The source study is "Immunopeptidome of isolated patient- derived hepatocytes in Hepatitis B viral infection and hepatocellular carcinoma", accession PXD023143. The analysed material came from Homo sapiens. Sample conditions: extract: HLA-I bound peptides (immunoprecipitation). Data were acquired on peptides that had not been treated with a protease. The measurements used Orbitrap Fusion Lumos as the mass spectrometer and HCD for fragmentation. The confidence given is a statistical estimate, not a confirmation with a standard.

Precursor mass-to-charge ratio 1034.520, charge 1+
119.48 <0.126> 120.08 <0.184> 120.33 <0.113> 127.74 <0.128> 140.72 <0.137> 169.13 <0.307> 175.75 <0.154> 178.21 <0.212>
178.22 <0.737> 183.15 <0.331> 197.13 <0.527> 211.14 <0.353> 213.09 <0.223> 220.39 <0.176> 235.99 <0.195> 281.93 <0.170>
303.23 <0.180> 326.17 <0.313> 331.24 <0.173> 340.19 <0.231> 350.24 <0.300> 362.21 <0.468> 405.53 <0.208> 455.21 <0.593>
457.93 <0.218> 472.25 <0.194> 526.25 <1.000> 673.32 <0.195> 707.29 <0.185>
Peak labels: y3 +PVF 362.21; b2 +DP 213.09; b3 +L 326.17; b4 +E 455.21; b5 +A 526.25; b6 +F 673.32; internal PLE 340.19; F immonium 120.08
Putative peptide: DPLEAFPVF (99%)
PTMs: none
Elemental formula: C51H71N9O14
Calculated mass: 1033.5120 Da
Matched intensity: 38%
Bonds covered: 5 of 8
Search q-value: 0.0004
Protein: N-alpha-acetyltransferase 40 (NAA40, Q86UY6)
Position in protein: 37-45
Protein's organism: Homo sapiens
Observed mass: 1033.513 Da
Order not fixed by the main ion series: D1-P2, P7-F9